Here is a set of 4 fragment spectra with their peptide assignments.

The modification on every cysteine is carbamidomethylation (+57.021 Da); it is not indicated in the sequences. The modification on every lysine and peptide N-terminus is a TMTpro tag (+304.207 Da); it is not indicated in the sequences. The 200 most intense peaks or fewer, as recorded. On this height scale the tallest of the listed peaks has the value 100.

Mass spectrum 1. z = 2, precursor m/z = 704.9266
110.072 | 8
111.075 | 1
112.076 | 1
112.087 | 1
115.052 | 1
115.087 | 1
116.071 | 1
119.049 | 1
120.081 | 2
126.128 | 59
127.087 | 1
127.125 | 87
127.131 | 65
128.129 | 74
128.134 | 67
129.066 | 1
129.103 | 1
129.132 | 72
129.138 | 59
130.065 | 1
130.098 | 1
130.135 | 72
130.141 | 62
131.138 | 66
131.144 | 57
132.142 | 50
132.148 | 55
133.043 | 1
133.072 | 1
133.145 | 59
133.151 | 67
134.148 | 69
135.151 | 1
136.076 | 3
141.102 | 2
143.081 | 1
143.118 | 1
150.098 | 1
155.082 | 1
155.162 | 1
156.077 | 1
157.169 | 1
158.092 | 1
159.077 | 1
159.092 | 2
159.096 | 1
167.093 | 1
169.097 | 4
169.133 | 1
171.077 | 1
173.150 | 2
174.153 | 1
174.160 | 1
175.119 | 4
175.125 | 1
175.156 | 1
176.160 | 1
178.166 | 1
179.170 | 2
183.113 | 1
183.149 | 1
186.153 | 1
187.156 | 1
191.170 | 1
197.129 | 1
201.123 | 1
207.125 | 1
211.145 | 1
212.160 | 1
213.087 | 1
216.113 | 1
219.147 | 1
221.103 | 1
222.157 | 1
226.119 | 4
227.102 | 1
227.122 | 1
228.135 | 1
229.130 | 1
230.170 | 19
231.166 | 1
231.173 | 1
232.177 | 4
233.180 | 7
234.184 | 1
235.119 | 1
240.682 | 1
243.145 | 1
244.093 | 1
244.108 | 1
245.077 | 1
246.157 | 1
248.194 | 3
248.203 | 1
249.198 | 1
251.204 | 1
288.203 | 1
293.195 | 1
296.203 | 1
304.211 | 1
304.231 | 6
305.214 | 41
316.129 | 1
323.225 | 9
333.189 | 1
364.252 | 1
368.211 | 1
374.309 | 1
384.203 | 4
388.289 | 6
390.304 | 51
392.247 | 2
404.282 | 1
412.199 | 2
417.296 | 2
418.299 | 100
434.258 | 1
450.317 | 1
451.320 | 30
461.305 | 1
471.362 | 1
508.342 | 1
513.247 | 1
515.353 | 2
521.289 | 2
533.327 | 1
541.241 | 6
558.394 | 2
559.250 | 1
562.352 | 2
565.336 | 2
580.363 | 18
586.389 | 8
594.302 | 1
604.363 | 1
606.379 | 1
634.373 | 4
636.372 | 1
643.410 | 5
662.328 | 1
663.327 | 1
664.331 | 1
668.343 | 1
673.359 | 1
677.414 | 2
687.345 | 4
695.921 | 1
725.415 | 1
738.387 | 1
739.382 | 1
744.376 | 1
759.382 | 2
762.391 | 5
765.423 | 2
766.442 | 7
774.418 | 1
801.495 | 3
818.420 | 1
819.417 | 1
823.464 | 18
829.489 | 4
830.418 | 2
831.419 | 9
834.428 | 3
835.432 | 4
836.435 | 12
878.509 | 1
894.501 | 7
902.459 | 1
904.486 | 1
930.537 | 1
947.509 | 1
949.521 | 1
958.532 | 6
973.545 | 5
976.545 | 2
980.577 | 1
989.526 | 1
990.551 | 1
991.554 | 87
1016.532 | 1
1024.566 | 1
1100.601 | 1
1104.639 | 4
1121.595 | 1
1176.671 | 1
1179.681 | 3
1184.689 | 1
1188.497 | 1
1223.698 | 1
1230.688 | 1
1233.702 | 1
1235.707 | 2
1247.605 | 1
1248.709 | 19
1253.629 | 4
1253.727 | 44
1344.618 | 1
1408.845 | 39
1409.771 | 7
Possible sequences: {"LPAGWEK": "99%"}
Assignments: 126.128: reporter ion, 127.125: reporter ion, 127.131: reporter ion, 128.129: reporter ion, 128.134: reporter ion, 129.066: internal AG, 129.132: reporter ion, 129.138: reporter ion, 130.135: reporter ion, 130.141: reporter ion, 131.138: reporter ion, 131.144: reporter ion, 132.142: reporter ion, 132.148: reporter ion, 133.145: reporter ion, 133.151: reporter ion, 134.148: reporter ion, 135.151: reporter ion, 141.102: internal PA-CO, 159.092: imm. W, 169.097: internal PA, 216.113: internal GW-CO, 226.119: internal PAG, 227.122: internal PAG isotope, 244.108: internal GW, 305.214: whole tag, 316.129: internal WE, 390.304: a1, 412.199: internal PAGW, 418.299: b1, 451.320: y1, 515.353: b2, 541.241: internal PAGWE, 558.394: a3, 562.352: y2-H2O, 580.363: y2, 586.389: b3, 643.410: b4, 695.921: parent-H2O++, 766.442: y3, 801.495: a5, 823.464: y4, 829.489: b5, 894.501: y5, 930.537: a6, 958.532: b6, 973.545: y6-H2O, 991.554: y6, 1408.845: parent

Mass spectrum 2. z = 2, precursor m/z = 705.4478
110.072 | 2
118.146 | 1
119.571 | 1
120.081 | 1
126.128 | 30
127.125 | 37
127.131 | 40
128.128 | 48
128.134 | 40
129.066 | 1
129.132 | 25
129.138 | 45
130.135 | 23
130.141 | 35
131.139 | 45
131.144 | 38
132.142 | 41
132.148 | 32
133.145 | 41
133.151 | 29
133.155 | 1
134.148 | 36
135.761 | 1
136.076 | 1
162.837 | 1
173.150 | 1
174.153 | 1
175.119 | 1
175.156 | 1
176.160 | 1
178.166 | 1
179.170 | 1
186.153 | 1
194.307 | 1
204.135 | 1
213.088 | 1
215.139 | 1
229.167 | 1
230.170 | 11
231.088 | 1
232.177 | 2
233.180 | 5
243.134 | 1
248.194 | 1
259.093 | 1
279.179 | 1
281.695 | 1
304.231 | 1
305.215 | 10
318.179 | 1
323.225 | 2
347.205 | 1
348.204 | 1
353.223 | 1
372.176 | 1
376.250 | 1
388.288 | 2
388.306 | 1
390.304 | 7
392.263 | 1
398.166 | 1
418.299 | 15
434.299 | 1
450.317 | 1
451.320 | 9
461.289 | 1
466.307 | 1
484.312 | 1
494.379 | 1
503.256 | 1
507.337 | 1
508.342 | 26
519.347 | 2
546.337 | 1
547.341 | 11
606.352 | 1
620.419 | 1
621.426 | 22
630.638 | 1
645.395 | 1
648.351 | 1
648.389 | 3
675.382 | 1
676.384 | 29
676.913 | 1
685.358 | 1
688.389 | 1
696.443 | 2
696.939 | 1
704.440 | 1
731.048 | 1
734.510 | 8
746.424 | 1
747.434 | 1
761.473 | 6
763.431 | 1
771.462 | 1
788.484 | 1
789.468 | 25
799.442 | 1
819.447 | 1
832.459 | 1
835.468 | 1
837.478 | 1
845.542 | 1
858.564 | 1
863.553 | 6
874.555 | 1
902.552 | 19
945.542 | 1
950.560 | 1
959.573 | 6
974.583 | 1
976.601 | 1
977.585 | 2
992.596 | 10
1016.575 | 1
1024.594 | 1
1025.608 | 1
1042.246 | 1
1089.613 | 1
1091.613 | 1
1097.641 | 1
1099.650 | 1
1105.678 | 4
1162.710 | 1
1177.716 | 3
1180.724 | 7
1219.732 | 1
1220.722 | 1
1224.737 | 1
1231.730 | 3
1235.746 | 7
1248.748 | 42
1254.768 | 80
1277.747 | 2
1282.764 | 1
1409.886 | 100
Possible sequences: {"LEEILGK": "99%"}
Assignments: 126.128: reporter ion, 127.125: reporter ion, 127.131: reporter ion, 128.128: reporter ion, 128.134: reporter ion, 129.132: reporter ion, 129.138: reporter ion, 130.135: reporter ion, 130.141: reporter ion, 131.139: reporter ion, 131.144: reporter ion, 132.142: reporter ion, 132.148: reporter ion, 133.145: reporter ion, 133.151: reporter ion, 133.155: reporter ion, 134.148: reporter ion, 215.139: internal EI-CO, 243.134: internal EI, 259.093: internal EE, 305.215: whole tag, 372.176: internal EEI, 390.304: a1, 418.299: b1, 451.320: y1, 508.342: y2, 519.347: a2, 547.341: b2, 621.426: y3, 648.389: a3, 676.384: b3, 696.443: parent-H2O++, 696.939: parent-H2O++ isotope, 734.510: y4, 761.473: a4, 771.462: b4-H2O, 789.468: b4, 845.542: y5-H2O, 863.553: y5, 874.555: a5, 902.552: b5, 959.573: b6, 974.583: y6-H2O, 992.596: y6, 1409.886: parent

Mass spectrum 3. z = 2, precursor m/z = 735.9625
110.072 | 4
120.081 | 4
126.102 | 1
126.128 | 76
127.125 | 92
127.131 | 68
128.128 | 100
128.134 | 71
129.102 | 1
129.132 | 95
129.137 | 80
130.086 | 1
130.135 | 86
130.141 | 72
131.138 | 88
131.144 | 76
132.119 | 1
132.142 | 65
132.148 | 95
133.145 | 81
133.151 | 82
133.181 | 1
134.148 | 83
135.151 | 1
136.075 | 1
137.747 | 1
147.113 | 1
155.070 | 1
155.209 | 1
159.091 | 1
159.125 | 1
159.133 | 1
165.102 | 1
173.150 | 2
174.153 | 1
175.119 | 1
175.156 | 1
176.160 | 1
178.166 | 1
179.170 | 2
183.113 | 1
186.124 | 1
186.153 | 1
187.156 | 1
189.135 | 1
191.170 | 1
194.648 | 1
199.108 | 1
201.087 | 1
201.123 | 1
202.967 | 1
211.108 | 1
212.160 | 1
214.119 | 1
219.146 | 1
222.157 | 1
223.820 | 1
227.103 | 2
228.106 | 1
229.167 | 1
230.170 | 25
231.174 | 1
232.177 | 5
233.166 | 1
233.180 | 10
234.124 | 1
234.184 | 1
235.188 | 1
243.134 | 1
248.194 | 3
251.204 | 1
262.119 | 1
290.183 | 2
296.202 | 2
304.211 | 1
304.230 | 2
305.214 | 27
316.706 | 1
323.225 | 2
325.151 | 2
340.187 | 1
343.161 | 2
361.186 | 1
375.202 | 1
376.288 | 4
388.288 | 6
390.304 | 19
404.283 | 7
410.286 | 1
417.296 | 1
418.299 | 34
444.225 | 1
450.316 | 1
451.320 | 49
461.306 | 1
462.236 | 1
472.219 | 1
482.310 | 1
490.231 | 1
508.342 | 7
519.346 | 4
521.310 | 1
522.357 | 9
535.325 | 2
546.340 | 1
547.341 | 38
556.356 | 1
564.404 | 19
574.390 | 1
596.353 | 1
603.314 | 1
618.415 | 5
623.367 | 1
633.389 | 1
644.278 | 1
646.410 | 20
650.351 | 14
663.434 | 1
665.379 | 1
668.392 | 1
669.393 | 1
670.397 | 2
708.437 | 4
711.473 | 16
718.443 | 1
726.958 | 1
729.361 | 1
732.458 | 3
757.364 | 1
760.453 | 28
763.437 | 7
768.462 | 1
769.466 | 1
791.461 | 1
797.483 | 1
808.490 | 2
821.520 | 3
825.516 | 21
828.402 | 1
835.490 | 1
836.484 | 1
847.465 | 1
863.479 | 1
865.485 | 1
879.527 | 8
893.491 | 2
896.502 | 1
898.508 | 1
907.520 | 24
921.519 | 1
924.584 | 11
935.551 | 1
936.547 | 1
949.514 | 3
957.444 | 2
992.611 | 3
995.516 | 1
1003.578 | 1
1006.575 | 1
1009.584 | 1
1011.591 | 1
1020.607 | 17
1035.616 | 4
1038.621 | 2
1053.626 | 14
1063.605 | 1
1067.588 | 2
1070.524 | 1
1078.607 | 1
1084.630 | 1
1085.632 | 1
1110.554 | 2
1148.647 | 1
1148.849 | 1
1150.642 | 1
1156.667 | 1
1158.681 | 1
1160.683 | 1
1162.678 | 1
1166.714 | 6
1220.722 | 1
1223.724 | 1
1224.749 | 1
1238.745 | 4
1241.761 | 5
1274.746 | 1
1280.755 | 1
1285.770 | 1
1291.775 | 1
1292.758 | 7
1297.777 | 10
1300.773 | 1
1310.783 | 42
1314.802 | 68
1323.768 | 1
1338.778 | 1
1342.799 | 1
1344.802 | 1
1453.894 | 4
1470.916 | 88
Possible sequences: {"IEVNFLK": "99%"}
Assignments: 120.081: imm. F, 126.128: reporter ion, 127.125: reporter ion, 127.131: reporter ion, 128.128: reporter ion, 128.134: reporter ion, 129.132: reporter ion, 129.137: reporter ion, 130.135: reporter ion, 130.141: reporter ion, 131.138: reporter ion, 131.144: reporter ion, 132.142: reporter ion, 132.148: reporter ion, 133.145: reporter ion, 133.151: reporter ion, 134.148: reporter ion, 135.151: reporter ion, 186.124: internal VN-CO, 214.119: internal VN, 234.124: internal NF-CO, 262.119: internal NF, 305.214: whole tag, 325.151: internal EVN-H2O, 343.161: internal EVN, 361.186: internal VNF, 375.202: internal NFL, 390.304: a1, 418.299: b1, 451.320: y1, 490.231: internal EVNF, 519.346: a2, 547.341: b2, 564.404: y2, 618.415: a3, 646.410: b3, 711.473: y3, 726.958: parent-H2O++, 732.458: a4, 760.453: b4, 808.490: y4-NH3, 825.516: y4, 879.527: a5, 907.520: b5, 924.584: y5, 992.611: a6, 1003.578: b6-NH3, 1020.607: b6, 1035.616: y6-H2O, 1053.626: y6, 1470.916: parent

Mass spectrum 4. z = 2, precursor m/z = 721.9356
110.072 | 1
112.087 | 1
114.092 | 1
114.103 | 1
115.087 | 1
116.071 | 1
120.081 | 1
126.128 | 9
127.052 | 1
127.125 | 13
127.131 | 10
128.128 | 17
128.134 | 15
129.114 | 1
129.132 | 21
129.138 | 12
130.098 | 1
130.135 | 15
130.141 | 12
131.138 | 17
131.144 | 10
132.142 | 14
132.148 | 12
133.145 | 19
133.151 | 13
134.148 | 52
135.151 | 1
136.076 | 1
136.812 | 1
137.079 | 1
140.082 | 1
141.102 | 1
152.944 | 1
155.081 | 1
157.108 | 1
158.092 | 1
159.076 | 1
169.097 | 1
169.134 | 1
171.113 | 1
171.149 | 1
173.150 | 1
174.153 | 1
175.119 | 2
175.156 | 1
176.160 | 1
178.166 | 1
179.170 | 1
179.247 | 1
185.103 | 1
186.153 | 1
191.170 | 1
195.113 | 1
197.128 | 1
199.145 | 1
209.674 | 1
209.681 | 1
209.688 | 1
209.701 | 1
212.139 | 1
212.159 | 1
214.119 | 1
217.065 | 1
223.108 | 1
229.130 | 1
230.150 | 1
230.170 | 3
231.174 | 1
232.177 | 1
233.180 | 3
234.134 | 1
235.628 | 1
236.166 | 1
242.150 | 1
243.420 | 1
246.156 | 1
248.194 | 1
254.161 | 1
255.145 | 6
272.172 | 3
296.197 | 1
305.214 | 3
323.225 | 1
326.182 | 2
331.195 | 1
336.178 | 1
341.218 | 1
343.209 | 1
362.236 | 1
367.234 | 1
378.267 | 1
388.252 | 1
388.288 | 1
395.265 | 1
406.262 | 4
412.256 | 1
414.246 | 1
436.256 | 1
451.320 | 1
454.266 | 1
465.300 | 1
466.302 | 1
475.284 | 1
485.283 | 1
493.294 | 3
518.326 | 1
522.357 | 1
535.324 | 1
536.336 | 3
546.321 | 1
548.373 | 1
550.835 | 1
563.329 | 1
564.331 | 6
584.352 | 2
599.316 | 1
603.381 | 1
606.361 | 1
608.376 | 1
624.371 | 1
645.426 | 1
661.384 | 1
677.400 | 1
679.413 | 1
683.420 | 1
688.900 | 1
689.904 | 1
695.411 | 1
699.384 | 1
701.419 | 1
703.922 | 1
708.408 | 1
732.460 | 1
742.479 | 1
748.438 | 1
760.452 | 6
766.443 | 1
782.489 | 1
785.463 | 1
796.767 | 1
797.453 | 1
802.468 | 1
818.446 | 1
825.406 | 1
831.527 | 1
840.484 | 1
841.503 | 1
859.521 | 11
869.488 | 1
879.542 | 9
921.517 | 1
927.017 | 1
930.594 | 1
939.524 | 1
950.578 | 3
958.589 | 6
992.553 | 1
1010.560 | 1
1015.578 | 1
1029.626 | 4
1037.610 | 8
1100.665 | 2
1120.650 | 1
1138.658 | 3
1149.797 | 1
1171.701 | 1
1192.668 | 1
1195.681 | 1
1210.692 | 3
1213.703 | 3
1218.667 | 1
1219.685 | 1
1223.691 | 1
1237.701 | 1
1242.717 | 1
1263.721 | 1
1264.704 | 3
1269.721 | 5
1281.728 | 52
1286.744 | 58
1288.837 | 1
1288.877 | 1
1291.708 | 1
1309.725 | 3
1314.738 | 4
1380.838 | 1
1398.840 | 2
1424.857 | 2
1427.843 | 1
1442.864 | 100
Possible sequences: {"TSAPVVVAAAPR": "99%"}
Assignments: 112.087: imm. R-NH3, 126.128: reporter ion, 127.125: reporter ion, 127.131: reporter ion, 128.128: reporter ion, 128.134: reporter ion, 129.114: imm. R, 129.132: reporter ion, 129.138: reporter ion, 130.135: reporter ion, 130.141: reporter ion, 131.138: reporter ion, 131.144: reporter ion, 132.142: reporter ion, 132.148: reporter ion, 133.145: reporter ion, 133.151: reporter ion, 134.148: reporter ion, 135.151: reporter ion, 157.108: y1-H2O, 158.092: y1-NH3, 175.119: y1, 214.119: internal AAA, 242.150: internal VAA, 254.161: y2-H2O, 255.145: y2-NH3, 272.172: y2, 296.197: internal PVV, 305.214: whole tag, 326.182: y3-NH3, 341.218: internal VVAA, 343.209: y3, 367.234: internal APVV, 378.267: a1, 395.265: internal PVVV, 406.262: b1, 414.246: y4, 465.300: a2, 466.302: internal PVVVA, 475.284: b2-H2O, 485.283: y5, 493.294: b2, 536.336: a3, 546.321: b3-H2O, 564.331: b3, 584.352: y6, 661.384: b4, 683.420: y7, 732.460: a5, 760.452: b5, 782.489: y8, 831.527: a6, 841.503: b6-H2O, 859.521: b6, 879.542: y9, 930.594: a7, 950.578: y10, 958.589: b7, 1029.626: b8, 1037.610: y11, 1100.665: b9, 1171.701: b10, 1442.864: parent

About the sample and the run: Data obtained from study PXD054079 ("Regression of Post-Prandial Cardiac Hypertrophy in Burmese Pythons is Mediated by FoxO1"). The sample was taken from Python bivittatus. Digest: trypsin. Mass spectrometer used: Q Exactive HF-X. Note that fragments of known charge are reported as if singly charged.